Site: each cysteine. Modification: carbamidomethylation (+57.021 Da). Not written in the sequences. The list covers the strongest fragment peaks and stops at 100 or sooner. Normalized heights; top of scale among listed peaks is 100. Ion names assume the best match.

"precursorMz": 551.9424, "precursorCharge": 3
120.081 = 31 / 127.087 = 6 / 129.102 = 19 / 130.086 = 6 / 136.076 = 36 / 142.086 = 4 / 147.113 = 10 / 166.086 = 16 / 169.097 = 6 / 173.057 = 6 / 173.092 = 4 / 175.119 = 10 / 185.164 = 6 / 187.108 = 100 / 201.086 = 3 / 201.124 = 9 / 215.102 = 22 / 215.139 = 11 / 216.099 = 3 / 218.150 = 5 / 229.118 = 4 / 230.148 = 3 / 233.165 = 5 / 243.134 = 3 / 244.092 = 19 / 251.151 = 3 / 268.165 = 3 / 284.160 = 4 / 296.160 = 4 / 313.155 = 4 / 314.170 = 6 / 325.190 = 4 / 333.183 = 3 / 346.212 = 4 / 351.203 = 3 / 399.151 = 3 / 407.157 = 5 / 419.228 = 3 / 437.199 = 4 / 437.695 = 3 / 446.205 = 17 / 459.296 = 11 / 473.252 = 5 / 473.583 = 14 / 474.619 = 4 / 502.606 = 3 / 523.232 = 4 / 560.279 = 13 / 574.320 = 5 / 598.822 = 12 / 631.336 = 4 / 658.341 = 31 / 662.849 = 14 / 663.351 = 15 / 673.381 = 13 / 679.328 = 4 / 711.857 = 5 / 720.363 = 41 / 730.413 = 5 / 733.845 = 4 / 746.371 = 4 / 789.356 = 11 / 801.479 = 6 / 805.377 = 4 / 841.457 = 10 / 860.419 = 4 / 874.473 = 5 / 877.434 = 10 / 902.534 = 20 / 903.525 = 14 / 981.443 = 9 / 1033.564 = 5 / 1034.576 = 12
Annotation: 187.108 a2, 720.363 y13 2+, 136.076 Y immonium, 215.102 b2, 902.534 y8, 244.092 int DGA, 129.102 y1-H2O, 663.351 y12 2+ isotope, 662.849 y12 2+, 673.381 y6, 598.822 y10 2+, 459.296 y4, 147.113 y1, 981.443 b9, 201.124 y2-NH3, 130.086 y1-NH3, 801.479 y7, 173.057 int DG, 1033.564 y9, 574.320 y5, 218.150 y2, 711.857 y13-NH3 2+, 407.157 int DGAY, 346.212 y3, 229.118 int DL, 230.148 y4 2+
Top candidate: DVDGAYMTKVDLQAK (near certain)
Calculated monoisotopic mass: 1652.8080 Da
Bond coverage: 12 of 14
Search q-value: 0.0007
Taxon: Homo sapiens
Measured neutral mass: 1652.805 Da
Order not shown by the fragments: D1-V2, G4-A5

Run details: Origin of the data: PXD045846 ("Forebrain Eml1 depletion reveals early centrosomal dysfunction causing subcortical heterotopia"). The sample comes from Mus musculus. Sample conditions: strain: Neuro2A; material: cells; genotype: BioID-EML1 wild type; treatment: biotin; dose: 0.05 mM; extract: streptavidin pull-down of biotinylated proteins. The sample was digested using trypsin. Peptides were fragmented with HCD and the spectra were recorded on Q Exactive.